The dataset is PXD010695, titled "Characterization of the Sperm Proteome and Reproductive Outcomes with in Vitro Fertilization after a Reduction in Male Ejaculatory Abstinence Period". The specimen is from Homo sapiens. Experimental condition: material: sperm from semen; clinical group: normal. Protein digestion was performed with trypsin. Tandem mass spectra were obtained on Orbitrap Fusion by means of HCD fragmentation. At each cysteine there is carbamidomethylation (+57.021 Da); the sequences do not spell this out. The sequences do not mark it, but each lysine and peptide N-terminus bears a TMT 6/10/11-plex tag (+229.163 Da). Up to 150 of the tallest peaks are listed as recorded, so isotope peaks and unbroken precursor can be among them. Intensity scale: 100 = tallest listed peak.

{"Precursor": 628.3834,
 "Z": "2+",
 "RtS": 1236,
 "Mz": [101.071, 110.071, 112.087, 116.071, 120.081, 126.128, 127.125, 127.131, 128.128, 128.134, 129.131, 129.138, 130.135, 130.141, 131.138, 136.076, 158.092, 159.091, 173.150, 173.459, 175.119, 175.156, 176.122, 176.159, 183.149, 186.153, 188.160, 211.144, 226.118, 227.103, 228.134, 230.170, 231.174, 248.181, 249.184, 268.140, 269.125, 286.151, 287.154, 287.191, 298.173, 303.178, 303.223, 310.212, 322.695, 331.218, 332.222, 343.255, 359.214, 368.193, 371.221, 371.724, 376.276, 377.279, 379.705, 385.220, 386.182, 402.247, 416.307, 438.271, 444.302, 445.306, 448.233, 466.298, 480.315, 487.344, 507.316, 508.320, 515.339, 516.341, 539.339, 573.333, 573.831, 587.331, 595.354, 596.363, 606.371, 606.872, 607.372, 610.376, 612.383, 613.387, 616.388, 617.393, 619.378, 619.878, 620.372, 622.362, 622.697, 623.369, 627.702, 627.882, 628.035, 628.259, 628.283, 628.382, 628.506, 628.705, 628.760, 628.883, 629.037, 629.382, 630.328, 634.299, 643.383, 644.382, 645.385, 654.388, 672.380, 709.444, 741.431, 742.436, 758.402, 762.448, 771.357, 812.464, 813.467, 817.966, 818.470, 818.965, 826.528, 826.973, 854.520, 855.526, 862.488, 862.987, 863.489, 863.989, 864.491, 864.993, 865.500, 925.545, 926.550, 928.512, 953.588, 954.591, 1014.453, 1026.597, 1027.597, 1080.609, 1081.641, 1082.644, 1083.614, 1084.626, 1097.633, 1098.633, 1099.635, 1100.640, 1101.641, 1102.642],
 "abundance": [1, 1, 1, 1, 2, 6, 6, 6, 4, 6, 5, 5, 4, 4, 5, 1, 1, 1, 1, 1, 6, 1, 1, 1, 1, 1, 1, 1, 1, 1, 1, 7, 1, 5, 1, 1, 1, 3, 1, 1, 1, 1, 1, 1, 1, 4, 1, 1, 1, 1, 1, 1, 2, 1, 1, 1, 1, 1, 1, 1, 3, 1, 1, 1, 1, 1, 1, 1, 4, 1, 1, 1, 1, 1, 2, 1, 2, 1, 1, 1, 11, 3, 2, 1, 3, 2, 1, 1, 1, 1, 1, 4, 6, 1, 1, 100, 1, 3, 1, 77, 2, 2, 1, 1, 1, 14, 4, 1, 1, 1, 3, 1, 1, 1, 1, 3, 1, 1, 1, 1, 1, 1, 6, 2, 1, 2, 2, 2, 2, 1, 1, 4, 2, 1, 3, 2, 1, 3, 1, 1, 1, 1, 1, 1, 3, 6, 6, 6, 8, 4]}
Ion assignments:
175.12,y1 +R
303.18,y2 +Q
402.25,y3 +V
612.38,y5 +PL
371.22,y6^2 +E
812.46,y7 +A
925.55,y8 +L
331.22,b1 +T
444.30,b2 +L
515.34,b3 +A
644.38,b4 +E
741.43,b5 +P
854.52,b6 +L
953.59,b7 +V
1081.64,b8 +Q
158.09,y1-NH3
286.15,y2-NH3
385.22,y3-NH3
595.35,y5-NH3
303.22,a1
416.31,a2
487.34,a3
616.39,a4
826.53,a6
619.38,parent-H2O^2
628.38,parent^2
183.15,internal-PL-CO
211.14,internal-PL
227.10,internal-EP
228.13,internal-VQ
310.21,internal-PLV
438.27,internal-PLVQ
101.07,imm. Q
112.09,imm. R-NH3
230.17,tag ion
126.13,tag reporter
127.13,tag reporter
127.13,tag reporter
128.13,tag reporter
128.13,tag reporter
129.13,tag reporter
129.14,tag reporter
130.14,tag reporter
130.14,tag reporter
131.14,tag reporter
176.12,y1+i
231.17,tag ion+i
287.15,y2-NH3+i
332.22,b1+i
371.72,y6^2+i
445.31,b2+i
516.34,b3+i
596.36,y5-NH3+i
613.39,y5+i
617.39,a4+i
619.88,parent-H2O^2+i
645.39,b4+i
742.44,b5+i
813.47,y7+i
855.53,b6+i
926.55,y8+i
954.59,b7+i
1082.64,b8+i
Best candidate: TLAEPLVQR (very high, 99%)
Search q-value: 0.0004; From protein: Doublecortin domain-containing protein 2C (DCDC2C, A8MYV0); Protein positions: 274-282; Organism: Homo sapiens; Residues the ladder does not order: none
Probable second peptide in the scan: VHEYLGWHADCIR, 3+, precursor 628.99. Ions: y3 448.23, b2 466.30, y5 634.30, b4 758.40, y6 771.36, b6 928.51, y8 1014.45